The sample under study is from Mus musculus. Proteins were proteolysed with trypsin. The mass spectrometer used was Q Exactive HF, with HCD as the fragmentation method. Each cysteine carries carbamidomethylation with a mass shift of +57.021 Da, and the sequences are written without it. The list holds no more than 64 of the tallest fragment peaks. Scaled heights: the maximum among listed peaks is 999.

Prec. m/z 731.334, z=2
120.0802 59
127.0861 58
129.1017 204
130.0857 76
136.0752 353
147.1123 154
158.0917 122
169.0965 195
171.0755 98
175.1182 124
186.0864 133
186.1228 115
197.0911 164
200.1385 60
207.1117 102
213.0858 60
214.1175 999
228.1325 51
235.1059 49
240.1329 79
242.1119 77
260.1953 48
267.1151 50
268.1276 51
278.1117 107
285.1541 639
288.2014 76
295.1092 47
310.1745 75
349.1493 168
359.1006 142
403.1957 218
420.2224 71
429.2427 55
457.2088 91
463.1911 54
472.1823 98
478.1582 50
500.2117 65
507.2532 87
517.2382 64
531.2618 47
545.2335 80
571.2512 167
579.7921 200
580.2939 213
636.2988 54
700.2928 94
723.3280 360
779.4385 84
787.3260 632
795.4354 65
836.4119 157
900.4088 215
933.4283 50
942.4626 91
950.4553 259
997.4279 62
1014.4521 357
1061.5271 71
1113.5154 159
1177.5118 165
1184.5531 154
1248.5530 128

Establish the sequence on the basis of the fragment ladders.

A neutral mass of 1460.653 Da follows from the precursor at m/z 731.334 with charge 2+.

Beginning at water plus a proton (19.018), read the y ions from the C-terminus:
y1 147.1123: +128.0945 = K
y2 310.1745: +163.0622 = Y
y3 457.2088: +147.0343 = M(+15.99)
y4 571.2512: +114.0424 = N
y5 700.2928: +129.0416 = E
y6 787.3260: +87.0332 = S
y7 900.4088: +113.0828 = L/I
y8 1014.4521: +114.0433 = N
y9 1177.5118: +163.0597 = Y
y10 1248.5530: +71.0412 = A
From the last y ion to the intact peptide (MH+): 213.11 = a gap that fits G + R, or N + V (order open)

b series from the N-terminal end, starting value H+ (1.007):
b2 214.1175: +213.1102 = a gap that fits G + R, or N + V (order open)
b3 285.1541: +71.0366 = A

Reading, N- to C-terminus: [213.1102]AYNLSENM[+15.9949]YK (unresolved stretches are given as masses). L = Leu or Ile.

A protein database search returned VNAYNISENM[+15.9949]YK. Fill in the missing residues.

The gap of 213.1102 is VN, calculated 213.111.
Total: 1460.661 Da calculated, 1460.653 Da from the precursor.

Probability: 0.99
Marked peaks: y1 at 147.1123, y2 at 310.1745, y3 at 457.2088, y4 at 571.2512, y5 at 700.2928, y6 at 787.3260, y7 at 900.4088, y8 at 1014.4521, y9 at 1177.5118, y10 at 1248.5530, b2 at 214.1175, b3 at 285.1541, y1-H2O at 129.1017, y1-NH3 at 130.0857, y4-CH4SO at 507.2532, y5-CH4SO at 636.2988, y6-CH4SO at 723.3280, y7-CH4SO at 836.4119, y8-CH4SO at 950.4553, y8-NH3 at 997.4279, y9-CH4SO at 1113.5154, y10-CH4SO at 1184.5531, b2-NH3 at 197.0911, b3-NH3 at 268.1276, b5-NH3 at 545.2335, a2 at 186.1228, internal NA-CO at 158.0917, internal NA at 186.0864, internal NI-CO at 200.1385, internal AY-CO at 207.1117, internal NI at 228.1325, internal AY at 235.1059, internal YN at 278.1117, internal NAY at 349.1493, internal NAYN at 463.1911, internal SENM[+15.9949] at 478.1582, imm. Y at 136.0752